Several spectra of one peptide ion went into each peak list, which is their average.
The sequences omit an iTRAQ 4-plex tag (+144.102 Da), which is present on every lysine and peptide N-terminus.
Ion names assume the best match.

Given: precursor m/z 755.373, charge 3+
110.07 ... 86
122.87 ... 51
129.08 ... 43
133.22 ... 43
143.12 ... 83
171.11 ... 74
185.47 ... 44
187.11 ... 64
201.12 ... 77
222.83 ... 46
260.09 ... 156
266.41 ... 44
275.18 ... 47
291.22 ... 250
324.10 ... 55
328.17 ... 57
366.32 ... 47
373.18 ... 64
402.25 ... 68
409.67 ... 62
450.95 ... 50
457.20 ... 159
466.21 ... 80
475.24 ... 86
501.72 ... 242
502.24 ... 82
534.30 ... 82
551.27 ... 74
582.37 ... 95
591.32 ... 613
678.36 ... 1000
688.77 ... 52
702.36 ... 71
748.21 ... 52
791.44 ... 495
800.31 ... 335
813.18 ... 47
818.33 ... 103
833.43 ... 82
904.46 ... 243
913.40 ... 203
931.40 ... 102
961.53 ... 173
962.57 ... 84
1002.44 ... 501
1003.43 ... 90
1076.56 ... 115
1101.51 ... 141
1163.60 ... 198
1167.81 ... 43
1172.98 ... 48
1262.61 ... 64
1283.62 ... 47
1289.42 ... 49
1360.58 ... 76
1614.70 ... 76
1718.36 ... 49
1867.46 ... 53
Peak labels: 678.36: y(5); 591.32: y(4); 1002.44: b(9); 791.44: y(6); 800.31: b(7)-H2O; 291.22: y(1); 904.46: b(9)-H3PO4; 913.40: b(8)-H2O; 1163.60: y(10); 961.53: y(8); 260.09: int(SDG); 1101.51: b(10); 1076.56: y(9); 818.33: b(7); 931.40: b(8); 1003.43: b(9) M+1; 475.24: b(4)-H3PO4; 143.12: int(AV-CO); 534.30: y(3); 833.43: b(8)-H3PO4; 201.12: int(LS); 1360.58: b(13); 171.11: int(AV); 402.25: y(2)-H2O; 187.11: int(VS); 1262.61: b(13)-H3PO4; 373.18: int(AVSD); 328.17: b(3)-H3PO4
Candidate: GGS[Phospho]FSGTLAVSDGLLSGNEK
Confidence: 75%
Could also be: GGSFS[Phospho]GTLAVSDGLLSGNEK (confidence 25%)
The fragments leave the site open.
Protein's organism: Mus musculus

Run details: Sample origin: Mus musculus. Fragmentation technique: HCD.